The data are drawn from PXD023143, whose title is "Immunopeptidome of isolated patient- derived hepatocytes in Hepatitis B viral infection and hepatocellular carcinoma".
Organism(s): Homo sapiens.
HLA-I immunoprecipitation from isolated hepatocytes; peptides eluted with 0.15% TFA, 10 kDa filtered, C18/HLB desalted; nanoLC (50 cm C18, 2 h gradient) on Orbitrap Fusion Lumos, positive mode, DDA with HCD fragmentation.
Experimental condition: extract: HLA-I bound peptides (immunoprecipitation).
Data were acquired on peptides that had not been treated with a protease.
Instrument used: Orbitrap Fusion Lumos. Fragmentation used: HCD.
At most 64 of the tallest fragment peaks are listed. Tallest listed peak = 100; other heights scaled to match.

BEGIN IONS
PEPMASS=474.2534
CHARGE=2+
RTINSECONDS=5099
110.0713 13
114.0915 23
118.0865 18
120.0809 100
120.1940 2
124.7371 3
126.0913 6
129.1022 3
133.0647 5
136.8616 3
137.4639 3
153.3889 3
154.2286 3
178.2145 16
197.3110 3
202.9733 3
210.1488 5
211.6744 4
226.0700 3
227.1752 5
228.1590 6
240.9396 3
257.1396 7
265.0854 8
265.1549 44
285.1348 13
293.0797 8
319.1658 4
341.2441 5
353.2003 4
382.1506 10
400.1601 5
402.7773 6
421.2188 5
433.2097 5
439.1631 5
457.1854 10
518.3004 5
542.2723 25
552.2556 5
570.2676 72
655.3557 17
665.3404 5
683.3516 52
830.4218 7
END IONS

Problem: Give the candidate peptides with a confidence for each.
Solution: HFDGLIFV, probability 99%

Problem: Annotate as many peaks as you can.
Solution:
immonium H 110.0713
y1 118.0865
immonium F 120.0809
int. LI 227.1752
a2 257.1396
y2 265.1549
b2 285.1348
b3-H2O 382.1506
b3 400.1601
int. FDGL 433.2097
b4 457.1854
a5 542.2723
b5-H2O 552.2556
b5 570.2676
a6 655.3557
b6-H2O 665.3404
b6 683.3516
b7 830.4218

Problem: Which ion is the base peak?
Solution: The identity of the m/z 120.0809 peak is immonium F: the immonium ion of phenylalanine.

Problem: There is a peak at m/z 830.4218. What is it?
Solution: The peak at m/z 830.4218 belongs to b7, i.e. the first 7 residues (HFDGLIF), charge 1+.

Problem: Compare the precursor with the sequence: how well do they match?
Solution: Expected m/z 474.2529; deviation +1.0 ppm.

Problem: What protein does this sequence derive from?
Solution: F-box only protein 11 (FBXO11, Q86XK2), residues 283 to 290.